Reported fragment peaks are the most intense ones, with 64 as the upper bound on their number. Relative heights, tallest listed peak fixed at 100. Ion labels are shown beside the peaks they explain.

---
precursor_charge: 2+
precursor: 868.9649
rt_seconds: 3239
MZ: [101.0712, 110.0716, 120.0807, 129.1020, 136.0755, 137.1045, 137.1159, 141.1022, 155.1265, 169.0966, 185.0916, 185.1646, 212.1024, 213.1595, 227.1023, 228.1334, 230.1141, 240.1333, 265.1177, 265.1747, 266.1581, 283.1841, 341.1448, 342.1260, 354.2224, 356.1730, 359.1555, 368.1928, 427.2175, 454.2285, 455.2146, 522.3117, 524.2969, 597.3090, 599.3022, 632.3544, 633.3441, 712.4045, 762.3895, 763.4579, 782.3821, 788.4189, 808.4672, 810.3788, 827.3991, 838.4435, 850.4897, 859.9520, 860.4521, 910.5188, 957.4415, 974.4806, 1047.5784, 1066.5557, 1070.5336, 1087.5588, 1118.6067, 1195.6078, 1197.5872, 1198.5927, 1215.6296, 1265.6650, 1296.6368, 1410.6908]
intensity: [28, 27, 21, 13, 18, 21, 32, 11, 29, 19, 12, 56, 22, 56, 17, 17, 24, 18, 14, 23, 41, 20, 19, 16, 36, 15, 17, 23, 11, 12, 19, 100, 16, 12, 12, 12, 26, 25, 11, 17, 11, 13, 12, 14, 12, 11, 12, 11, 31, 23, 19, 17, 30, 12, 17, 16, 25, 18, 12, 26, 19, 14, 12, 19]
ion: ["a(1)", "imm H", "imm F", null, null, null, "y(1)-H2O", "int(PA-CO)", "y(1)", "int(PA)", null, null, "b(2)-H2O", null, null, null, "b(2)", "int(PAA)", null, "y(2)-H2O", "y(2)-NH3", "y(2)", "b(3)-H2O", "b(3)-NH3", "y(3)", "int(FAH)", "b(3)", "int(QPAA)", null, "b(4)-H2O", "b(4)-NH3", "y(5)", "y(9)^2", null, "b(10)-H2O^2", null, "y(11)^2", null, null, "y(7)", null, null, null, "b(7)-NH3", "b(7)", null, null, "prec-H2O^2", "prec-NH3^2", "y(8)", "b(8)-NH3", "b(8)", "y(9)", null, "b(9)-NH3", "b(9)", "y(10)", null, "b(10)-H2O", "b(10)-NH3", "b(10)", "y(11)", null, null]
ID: QTELFAHFIQPAAQK[+8.0142]
Reliability: 0.99
PTMs: a heavy SILAC label on K15 | Calculated mass: 1735.9137 Da | Error: +0.9 ppm | Intensity explained: 69% | Protein match: SWI/SNF-related matrix-associated actin-dependent regulator of chromatin subfamily A member 5 (SMARCA5, O60264) | Taxon: Homo sapiens

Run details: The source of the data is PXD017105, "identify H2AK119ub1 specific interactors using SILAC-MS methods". The analysed material came from Homo sapiens. Conditions of this sample: strain: HEK293T; material: nuclear extract pull-down; extract: mononucleosome pull-down, in-gel digest; bait: H2AK119ub1 mononucleosome and unmodified H2A mononucleosome mixed. The protease used was trypsin. MS2 spectra: HCD, acquired on Q Exactive.